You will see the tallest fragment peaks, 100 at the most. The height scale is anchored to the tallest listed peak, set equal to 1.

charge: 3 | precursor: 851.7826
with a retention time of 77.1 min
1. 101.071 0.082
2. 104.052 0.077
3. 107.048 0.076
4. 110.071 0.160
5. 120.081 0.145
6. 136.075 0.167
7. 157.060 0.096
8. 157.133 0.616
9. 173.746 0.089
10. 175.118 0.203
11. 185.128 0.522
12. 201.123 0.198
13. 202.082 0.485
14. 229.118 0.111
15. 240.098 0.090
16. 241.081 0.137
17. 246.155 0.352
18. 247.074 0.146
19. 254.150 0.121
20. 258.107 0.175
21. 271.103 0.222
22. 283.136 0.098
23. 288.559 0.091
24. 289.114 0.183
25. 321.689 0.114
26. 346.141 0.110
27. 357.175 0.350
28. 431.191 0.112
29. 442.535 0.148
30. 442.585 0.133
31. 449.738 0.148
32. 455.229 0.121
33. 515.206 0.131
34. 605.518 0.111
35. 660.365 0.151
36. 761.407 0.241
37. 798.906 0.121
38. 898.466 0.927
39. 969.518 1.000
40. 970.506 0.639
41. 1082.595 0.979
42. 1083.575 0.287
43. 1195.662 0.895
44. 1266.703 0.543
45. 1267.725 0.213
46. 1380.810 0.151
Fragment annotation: y1 +R 175.118, y2 +A 246.155, y6 660.365, y7 +T 761.407, y8 +H 898.466, y8++ 449.738, y9 +A 969.518, y10 +I 1082.595, y11 +I 1195.662, y12 +A 1266.703, b2 +LA 185.128, b3-H2O 254.150, b5-H2O 455.229, a2 157.133, internal-EV-CO 201.123, internal-SN 202.082, internal-EV 229.118, internal-QE-H2O 240.098, internal-MD 247.074, internal-QE 258.107, internal-SNS-H2O 271.103, internal-SNS 289.114, internal-VMD 346.141, internal-VQE 357.175, internal-MDLA 431.191, imm(Q) 101.071, imm(M) 104.052, imm(H) 110.071
Candidate sequences:
#1 LASNSVQEVMDLAIIAHTATLEAR [0.90]
Mods: none
Calculated mass: 2552.3268 Da
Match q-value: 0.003
Source protein: Pyruvate:ferredoxin (Flavodoxin) oxidoreductase (HMPREF9195_00206, A0AA87NRN2)
Protein positions: 142-165
Measured neutral mass: 2552.326 Da
Peptide ends: one end was not made by the enzyme
Order not fixed by the main ion series: L1-A2, S3-L12, A19-E22

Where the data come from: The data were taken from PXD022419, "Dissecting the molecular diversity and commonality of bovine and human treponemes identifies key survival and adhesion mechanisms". Sample conditions: material: cell pellet. Cleaved with trypsin. These spectra were measured on Q Exactive.